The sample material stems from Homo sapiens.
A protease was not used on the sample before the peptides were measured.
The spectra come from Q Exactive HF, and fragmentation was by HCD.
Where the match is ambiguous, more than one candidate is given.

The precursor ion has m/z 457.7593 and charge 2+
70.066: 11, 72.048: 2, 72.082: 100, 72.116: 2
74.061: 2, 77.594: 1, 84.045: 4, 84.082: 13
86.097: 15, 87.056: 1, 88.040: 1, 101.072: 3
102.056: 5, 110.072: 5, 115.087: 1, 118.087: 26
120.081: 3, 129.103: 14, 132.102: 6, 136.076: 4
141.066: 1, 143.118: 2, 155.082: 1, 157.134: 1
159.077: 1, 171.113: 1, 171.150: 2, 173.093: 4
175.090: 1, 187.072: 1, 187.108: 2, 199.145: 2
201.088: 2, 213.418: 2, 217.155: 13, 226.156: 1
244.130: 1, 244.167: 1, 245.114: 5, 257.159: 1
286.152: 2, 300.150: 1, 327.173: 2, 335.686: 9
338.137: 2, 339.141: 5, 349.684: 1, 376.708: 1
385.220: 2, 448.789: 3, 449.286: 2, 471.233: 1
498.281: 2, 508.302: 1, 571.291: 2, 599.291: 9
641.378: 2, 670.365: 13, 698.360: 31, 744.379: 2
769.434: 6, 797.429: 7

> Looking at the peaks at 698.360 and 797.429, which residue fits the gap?
The observed gap, 99.069, agrees with the residue mass of valine (V), 99.068.

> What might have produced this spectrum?
AENRGAVVV
Certainty: 99%

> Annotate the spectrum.
| m/z | ion |
|---|---|
| 72.08 | imm(V) |
| 84.05 | imm(E-H2O) |
| 87.06 | imm(N) |
| 102.06 | imm(E) |
| 118.09 | y(1) |
| 143.12 | internal AV-CO |
| 171.11 | internal AV |
| 173.09 | a(2) |
| 199.15 | y(2)-H2O |
| 201.09 | b(2) |
| 217.16 | y(2) |
| 300.15 | b(6)++ |
| 349.68 | b(7)++ |
| 471.23 | b(4) |
| 599.29 | b(6) |
| 670.37 | a(7) |
| 698.36 | b(7) |
| 769.43 | a(8) |
| 797.43 | b(8) |

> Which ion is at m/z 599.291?
For m/z 599.291, the assignment is b(6): the first 6 residues (AENRGA), charge 1+.

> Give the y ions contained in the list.
y1 and y2.